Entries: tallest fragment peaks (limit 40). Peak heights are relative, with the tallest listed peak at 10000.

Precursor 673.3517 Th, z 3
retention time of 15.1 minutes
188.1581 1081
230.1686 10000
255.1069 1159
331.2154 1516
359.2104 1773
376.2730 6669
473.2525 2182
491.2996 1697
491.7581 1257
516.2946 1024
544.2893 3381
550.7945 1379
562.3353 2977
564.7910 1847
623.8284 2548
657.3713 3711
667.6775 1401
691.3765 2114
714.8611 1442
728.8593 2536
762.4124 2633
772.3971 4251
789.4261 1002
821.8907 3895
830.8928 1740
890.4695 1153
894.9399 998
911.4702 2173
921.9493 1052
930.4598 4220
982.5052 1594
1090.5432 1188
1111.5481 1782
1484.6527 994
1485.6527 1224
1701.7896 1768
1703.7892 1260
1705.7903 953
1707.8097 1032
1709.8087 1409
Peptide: [TMT6plex]-ENAIDRAEQAEADK[TMT6plex] [tentative, 50%]; or [TMT6plex]-ENALDRAEQAEADK[TMT6plex] [tentative, 50%]
Observed mass: 2017.033 Da
Assigned peaks (top candidate): {"cleaved tag": 230.1686, "a1+": 331.2154, "b1+": 359.2104, "y1+": 376.2730, "b2+": 473.2525, "y2+": 491.2996, "b7-NH3++": 491.7581, "a3+": 516.2946, "b3+": 544.2893, "y3+": 562.3353, "b8++": 564.7910, "y9++": 623.8284, "b4+": 657.3713, "parent-NH3+++": 667.6775, "y4+": 691.3765, "b11++": 728.8593, "y5+": 762.4124, "b5+": 772.3971, "b13++": 821.8907, "y6+": 890.4695, "b6-NH3+": 911.4702, "b7-NH3+": 982.5052, "y8+": 1090.5432, "b8-NH3+": 1111.5481}

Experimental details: They suggest casein labelled with tandem mass tags (TMT) and measured in four runs, possibly as a method or standard test. Digest: trypsin. Tandem mass spectra were obtained by HCD.